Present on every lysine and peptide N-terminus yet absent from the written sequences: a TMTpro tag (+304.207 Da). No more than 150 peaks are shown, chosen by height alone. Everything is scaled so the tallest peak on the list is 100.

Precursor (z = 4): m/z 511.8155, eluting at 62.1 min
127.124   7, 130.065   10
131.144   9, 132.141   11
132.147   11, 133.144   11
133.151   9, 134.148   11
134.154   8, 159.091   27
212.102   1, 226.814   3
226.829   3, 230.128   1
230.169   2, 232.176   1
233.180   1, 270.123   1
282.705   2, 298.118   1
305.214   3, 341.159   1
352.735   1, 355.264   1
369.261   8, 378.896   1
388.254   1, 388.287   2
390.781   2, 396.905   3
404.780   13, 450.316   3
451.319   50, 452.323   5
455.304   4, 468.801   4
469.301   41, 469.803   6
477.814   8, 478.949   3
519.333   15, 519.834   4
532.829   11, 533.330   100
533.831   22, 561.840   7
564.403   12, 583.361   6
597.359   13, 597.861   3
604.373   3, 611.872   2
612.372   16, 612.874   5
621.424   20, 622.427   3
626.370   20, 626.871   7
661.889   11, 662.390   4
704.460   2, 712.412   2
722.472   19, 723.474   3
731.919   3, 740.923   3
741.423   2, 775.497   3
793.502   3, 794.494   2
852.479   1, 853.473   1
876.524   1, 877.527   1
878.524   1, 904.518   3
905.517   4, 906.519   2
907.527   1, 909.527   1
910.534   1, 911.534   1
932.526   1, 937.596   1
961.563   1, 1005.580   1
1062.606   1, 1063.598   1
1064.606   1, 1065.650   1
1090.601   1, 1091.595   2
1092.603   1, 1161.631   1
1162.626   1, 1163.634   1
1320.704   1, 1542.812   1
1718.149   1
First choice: KAEQWATGLK
Confidence: 99%
Modified residues: only the fixed ones
Chemical formula: C75[13C]21H157N17[15N]6O24
Precursor mass error: +1.5 ppm
Cleavages seen: 9 of 9
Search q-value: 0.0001
Precursor neutral mass: 2043.233 Da
Peak assignments: 127.12 = reporter ion | 131.14 = reporter ion | 132.14 = reporter ion | 132.15 = reporter ion | 133.14 = reporter ion | 133.15 = reporter ion | 134.15 = reporter ion | 134.15 = reporter ion | 159.09 = imm(W) | 282.71 = y2^2 | 305.21 = cleaved tag | 352.74 = y4-H2O^2 | 369.26 = b1^2 | 388.25 = y5-H2O^2 | 404.78 = b2^2 | 451.32 = y1 | 452.32 = y1 iso1 | 469.30 = b3^2 | 469.80 = b3^2 iso1 | 533.33 = b4^2 | 533.83 = b4^2 iso1 | 564.40 = y2 | 621.42 = y3 | 622.43 = y3 iso1 | 626.37 = b5^2 | 626.87 = b5^2 iso1 | 661.89 = b6^2 | 662.39 = b6^2 iso1 | 704.46 = y4-H2O | 712.41 = b7^2 | 722.47 = y4 | 723.47 = y4 iso1 | 731.92 = b8-H2O^2 | 740.92 = b8^2 | 741.42 = b8^2 iso1 | 775.50 = y5-H2O | 793.50 = y5 | 937.60 = b3 | 1065.65 = b4

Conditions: Peptides were generated by digestion with trypsin. Instrument = Orbitrap Fusion Lumos.